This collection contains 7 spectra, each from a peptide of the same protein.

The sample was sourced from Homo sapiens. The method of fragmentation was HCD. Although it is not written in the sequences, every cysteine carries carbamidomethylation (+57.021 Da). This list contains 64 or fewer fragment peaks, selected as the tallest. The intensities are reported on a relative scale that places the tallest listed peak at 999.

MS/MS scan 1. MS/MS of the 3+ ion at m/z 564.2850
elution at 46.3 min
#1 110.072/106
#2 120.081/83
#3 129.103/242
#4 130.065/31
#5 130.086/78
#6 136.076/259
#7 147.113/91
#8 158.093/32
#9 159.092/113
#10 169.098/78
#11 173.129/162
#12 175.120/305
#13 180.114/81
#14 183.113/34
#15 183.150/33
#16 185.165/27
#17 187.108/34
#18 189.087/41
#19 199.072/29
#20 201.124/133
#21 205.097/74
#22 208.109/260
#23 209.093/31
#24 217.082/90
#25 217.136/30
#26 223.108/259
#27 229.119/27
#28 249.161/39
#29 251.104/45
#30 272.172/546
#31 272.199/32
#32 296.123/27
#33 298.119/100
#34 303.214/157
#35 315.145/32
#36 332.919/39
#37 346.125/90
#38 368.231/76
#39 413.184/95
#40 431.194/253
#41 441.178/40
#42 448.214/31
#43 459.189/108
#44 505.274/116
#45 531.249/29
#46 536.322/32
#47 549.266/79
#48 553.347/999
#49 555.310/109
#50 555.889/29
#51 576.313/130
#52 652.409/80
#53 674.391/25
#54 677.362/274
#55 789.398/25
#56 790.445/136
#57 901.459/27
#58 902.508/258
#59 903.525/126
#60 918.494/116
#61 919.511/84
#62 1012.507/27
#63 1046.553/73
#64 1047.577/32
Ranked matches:
- ISEEWQQLTASDRK (confident, 99%)
Peak annotations: 129.103 = y1-H2O, 130.086 = y1-NH3, 147.113 = y1, 159.092 = immonium W, 173.129 = a2, 183.113 = b2-H2O, 201.124 = b2, 303.214 = y2, 346.125 = SEE internal, 505.274 = y4, 576.313 = y5, 677.362 = y6, 790.445 = y7, 918.494 = y8, 1046.553 = y9

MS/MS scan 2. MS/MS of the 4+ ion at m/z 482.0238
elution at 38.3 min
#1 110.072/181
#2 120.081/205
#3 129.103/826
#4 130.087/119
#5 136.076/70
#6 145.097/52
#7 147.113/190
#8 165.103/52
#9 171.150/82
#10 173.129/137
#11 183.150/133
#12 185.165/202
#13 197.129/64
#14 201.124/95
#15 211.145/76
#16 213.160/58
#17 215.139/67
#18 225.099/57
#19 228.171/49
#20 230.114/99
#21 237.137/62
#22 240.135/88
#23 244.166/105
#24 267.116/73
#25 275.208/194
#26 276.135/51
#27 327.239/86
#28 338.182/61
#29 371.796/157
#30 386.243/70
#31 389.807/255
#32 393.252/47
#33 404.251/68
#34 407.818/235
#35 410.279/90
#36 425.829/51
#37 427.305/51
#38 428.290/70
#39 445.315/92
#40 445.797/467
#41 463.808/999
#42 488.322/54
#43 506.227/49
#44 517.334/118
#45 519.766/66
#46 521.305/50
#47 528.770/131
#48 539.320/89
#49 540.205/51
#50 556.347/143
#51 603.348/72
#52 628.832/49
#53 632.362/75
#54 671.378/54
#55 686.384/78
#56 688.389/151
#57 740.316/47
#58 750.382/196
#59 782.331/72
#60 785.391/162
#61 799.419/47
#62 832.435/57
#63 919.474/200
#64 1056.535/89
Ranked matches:
- KVVTQITVHSAEDLEKK (confident, 99%)
Peak annotations: 110.072 = immonium H, 129.103 = y1-H2O, 130.087 = y1-NH3, 147.113 = y1, 211.145 = b2-NH3, 228.171 = b2, 275.208 = y2, 327.239 = b3, 338.182 = TVH internal, 386.243 = y3-H2O, 404.251 = y3, 410.279 = b4-H2O, 428.290 = b4, 517.334 = y4, 519.766 = y9-H2O++, 528.770 = y9++, 539.320 = b5-NH3, 556.347 = b5, 628.832 = y11++, 632.362 = y5, 832.435 = y7, 919.474 = y8, 1056.535 = y9

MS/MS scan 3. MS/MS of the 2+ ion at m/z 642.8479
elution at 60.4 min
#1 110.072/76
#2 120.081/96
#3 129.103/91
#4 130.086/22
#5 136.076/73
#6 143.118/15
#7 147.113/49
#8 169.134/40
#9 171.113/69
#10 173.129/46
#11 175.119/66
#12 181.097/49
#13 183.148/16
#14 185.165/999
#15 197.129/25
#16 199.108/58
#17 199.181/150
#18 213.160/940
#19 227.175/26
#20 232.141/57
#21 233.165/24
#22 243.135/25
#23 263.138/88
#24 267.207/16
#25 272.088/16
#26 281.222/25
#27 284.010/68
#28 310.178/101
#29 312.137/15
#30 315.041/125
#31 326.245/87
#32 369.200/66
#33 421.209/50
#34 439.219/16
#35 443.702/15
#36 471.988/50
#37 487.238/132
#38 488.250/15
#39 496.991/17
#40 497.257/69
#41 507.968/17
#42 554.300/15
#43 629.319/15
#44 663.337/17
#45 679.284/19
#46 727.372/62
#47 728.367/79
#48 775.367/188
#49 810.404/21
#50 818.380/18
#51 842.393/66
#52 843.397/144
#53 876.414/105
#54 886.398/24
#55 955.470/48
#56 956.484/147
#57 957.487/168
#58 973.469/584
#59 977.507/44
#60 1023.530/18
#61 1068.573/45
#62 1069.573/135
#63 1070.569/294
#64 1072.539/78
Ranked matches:
- VLVPTMFQHGR (confident, 99%)
Peak annotations: 110.072 = immonium H, 120.081 = immonium F, 169.134 = VP-CO internal, 171.113 = PT-CO internal, 175.119 = y1, 181.097 = PT-H2O internal, 185.165 = a2, 197.129 = VP internal, 199.108 = PT internal, 213.160 = b2, 232.141 = y2, 369.200 = y3, 487.238 = y8++, 497.257 = y4, 775.367 = y6, 876.414 = y7, 973.469 = y8, 1072.539 = y9

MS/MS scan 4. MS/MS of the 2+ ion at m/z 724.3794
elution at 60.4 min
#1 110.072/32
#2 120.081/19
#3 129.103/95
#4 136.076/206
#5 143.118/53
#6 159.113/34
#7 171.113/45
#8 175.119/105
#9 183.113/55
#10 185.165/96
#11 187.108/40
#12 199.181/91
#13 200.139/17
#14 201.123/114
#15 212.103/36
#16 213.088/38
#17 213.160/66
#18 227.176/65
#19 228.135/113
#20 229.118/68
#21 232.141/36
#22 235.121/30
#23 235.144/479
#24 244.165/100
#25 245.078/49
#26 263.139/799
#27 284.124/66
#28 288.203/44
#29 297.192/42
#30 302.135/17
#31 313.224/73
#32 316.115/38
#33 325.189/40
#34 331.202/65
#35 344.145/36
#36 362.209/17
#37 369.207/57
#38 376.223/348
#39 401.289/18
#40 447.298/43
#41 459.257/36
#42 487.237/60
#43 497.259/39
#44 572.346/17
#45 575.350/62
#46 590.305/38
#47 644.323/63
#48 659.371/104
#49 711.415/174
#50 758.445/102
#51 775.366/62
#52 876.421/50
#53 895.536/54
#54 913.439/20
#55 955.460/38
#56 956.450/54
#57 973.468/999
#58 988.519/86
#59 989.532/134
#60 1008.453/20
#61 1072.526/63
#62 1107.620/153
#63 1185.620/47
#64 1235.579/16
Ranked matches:
- YVLVPTMFQHGR (confident, 99%)
Peak annotations: 110.072 = immonium H, 120.081 = immonium F, 136.076 = immonium Y, 175.119 = y1, 185.165 = VL-CO internal, 213.160 = VL internal, 232.141 = y2, 235.144 = a2, 263.139 = b2, 376.223 = b3, 487.237 = y8++, 497.259 = y4, 572.346 = b5, 644.323 = y5, 775.366 = y6, 876.421 = y7, 955.460 = y8-H2O, 956.450 = y8-NH3, 973.468 = y8, 1072.526 = y9, 1185.620 = y10

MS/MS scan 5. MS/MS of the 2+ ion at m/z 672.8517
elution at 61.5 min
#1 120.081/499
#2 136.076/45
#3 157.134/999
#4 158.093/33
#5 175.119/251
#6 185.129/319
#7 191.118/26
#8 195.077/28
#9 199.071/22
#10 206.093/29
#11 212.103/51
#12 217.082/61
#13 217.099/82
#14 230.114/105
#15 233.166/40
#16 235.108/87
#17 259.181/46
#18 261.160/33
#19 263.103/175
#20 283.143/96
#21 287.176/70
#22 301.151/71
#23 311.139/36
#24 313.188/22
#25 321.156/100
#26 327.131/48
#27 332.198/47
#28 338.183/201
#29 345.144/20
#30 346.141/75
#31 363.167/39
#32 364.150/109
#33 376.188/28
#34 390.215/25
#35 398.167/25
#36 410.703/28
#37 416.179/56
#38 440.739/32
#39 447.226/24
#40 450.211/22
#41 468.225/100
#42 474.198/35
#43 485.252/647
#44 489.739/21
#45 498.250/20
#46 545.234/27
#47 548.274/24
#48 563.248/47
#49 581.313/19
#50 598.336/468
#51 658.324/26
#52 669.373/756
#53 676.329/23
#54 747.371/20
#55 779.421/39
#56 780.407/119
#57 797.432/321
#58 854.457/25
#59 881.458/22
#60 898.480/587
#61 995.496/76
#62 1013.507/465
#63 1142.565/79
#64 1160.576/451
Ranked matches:
- AIFDTQAIFYR (confident, 99%)
Peak annotations: 120.081 = immonium F, 136.076 = immonium Y, 157.134 = a2, 158.093 = y1-NH3, 175.119 = y1, 185.129 = b2, 199.071 = DT-H2O internal, 212.103 = TQ-H2O internal, 217.082 = DT internal, 230.114 = TQ internal, 233.166 = IF-CO internal, 235.108 = FD-CO internal, 261.160 = IF internal, 263.103 = FD internal, 283.143 = FY-CO internal, 301.151 = TQA internal, 311.139 = FY internal, 313.188 = QAI internal, 321.156 = y2-NH3, 332.198 = b3, 338.183 = y2, 346.141 = FDT-H2O internal, 364.150 = FDT internal, 376.188 = IFD internal, 416.179 = DTQA internal, 440.739 = y7-H2O++, 447.226 = b4, 468.225 = y3-NH3, 485.252 = y3, 498.250 = y8-H2O++, 548.274 = b5, 581.313 = y4-NH3, 598.336 = y4, 658.324 = b6-H2O, 669.373 = y5, 676.329 = b6, 747.371 = b7, 780.407 = y6-NH3, 797.432 = y6, 881.458 = y7-NH3, 898.480 = y7, 995.496 = y8-H2O, 1013.507 = y8, 1142.565 = y9-H2O, 1160.576 = y9

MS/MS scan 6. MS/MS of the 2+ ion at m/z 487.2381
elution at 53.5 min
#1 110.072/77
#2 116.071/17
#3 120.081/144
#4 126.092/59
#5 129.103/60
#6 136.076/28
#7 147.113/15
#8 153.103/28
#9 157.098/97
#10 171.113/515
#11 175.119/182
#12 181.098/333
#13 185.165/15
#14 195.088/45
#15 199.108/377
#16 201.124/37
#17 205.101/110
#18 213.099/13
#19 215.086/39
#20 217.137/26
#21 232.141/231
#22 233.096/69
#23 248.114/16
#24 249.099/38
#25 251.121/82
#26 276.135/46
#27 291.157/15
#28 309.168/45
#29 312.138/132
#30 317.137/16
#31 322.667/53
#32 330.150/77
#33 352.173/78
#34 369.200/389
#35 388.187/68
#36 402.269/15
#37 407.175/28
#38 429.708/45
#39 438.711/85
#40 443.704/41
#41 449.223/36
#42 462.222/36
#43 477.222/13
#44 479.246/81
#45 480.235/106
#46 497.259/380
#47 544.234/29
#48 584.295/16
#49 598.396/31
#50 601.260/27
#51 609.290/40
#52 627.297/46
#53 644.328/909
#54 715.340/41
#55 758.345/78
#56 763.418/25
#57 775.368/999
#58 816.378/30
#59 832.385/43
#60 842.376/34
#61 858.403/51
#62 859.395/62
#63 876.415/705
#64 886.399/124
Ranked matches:
- PTMFQHGR (confident, 99%)
Peak annotations: 110.072 = immonium H, 120.081 = immonium F, 171.113 = a2, 175.119 = y1, 181.098 = b2-H2O, 195.088 = HG internal, 199.108 = b2, 205.101 = TM-CO internal, 215.086 = TM-H2O internal, 232.141 = y2, 233.096 = TM internal, 276.135 = FQ internal, 312.138 = b3-H2O, 322.667 = y5++, 330.150 = b3, 352.173 = y3-NH3, 369.200 = y3, 388.187 = y6++, 407.175 = MFQ internal, 429.708 = y7-H2O++, 438.711 = y7++, 449.223 = a4, 477.222 = b4, 479.246 = y4-H2O, 480.235 = y4-NH3, 497.259 = y4, 544.234 = MFQH internal, 627.297 = y5-NH3, 644.328 = y5, 758.345 = y6-NH3, 775.368 = y6, 858.403 = y7-H2O, 859.395 = y7-NH3, 876.415 = y7

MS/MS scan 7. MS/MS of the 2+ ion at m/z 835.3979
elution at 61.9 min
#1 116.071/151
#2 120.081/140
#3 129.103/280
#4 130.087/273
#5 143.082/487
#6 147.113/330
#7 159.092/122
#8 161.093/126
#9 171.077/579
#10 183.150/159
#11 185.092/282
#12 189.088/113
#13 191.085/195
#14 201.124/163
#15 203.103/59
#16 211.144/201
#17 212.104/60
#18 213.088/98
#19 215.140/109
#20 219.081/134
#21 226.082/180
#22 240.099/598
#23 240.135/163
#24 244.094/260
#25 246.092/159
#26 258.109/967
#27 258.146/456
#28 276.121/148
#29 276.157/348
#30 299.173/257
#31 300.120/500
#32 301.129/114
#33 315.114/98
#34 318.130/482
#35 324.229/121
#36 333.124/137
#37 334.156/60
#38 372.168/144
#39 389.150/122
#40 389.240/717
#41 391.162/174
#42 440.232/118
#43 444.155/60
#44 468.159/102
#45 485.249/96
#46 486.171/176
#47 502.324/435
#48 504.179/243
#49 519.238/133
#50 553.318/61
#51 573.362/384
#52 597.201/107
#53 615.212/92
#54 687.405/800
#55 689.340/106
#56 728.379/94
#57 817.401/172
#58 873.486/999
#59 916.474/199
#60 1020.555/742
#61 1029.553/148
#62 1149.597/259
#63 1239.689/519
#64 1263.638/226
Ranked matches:
- STSMNEFWNALLEK (confident, 99%)
Peak annotations: 120.081 = immonium F, 129.103 = y1-H2O, 130.087 = y1-NH3, 147.113 = y1, 159.092 = immonium W, 161.093 = a2, 171.077 = b2-H2O, 189.088 = b2, 191.085 = SM-CO internal, 219.081 = SM internal, 226.082 = NE-H2O internal, 244.094 = NE internal, 246.092 = MN internal, 258.109 = b3-H2O, 258.146 = y2-H2O, 276.121 = b3, 276.157 = y2, 299.173 = NAL internal, 301.129 = WN internal, 315.114 = SMN-H2O internal, 333.124 = SMN internal, 334.156 = FW internal, 372.168 = WNA internal, 389.150 = b4-H2O, 389.240 = y3, 391.162 = NEF internal, 485.249 = WNAL internal, 502.324 = y4, 504.179 = b5-NH3, 519.238 = FWNA internal, 573.362 = y5, 687.405 = y6, 873.486 = y7, 1020.555 = y8, 1149.597 = y9, 1263.638 = y10

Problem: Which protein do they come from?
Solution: Calpain-6 (CAPN6, Q9Y6Q1).

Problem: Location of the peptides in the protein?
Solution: STSMNEFWNALLEK (152-165), ISEEWQQLTASDRK (298-311), YVLVPTMFQHGR (467-478), VLVPTMFQHGR (468-478), PTMFQHGR (471-478), KVVTQITVHSAEDLEKK (515-531), AIFDTQAIFYR (561-571).

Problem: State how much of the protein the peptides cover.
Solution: Coverage = 68/641 residues = 11%.